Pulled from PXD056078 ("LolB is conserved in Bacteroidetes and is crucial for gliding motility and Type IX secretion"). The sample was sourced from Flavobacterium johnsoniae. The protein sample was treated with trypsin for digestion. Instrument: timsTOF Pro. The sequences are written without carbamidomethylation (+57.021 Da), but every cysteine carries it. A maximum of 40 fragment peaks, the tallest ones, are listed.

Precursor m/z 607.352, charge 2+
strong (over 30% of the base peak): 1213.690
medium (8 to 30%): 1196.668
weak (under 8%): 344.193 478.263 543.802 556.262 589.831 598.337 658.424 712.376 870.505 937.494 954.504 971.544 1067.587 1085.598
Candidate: KNTPDRLEIK 0.99
Formula: C52H92N16O17 | Calculated mass: 1212.6826 Da | Bond coverage: 7 of 9 | From protein: Large ribosomal subunit protein bL33 (rpmG, A5F9Z0) | Residues: 35-44 | Taxon: Flavobacterium johnsoniae | Measured neutral mass: 1212.689 Da
Annotation:
mz,ion
344.19,b3
598.34,p-H2O²⁺
658.42,y5
712.38,b6
870.51,y7
954.50,b8
971.54,y8
1067.59,b9
1085.60,y9
1213.69,p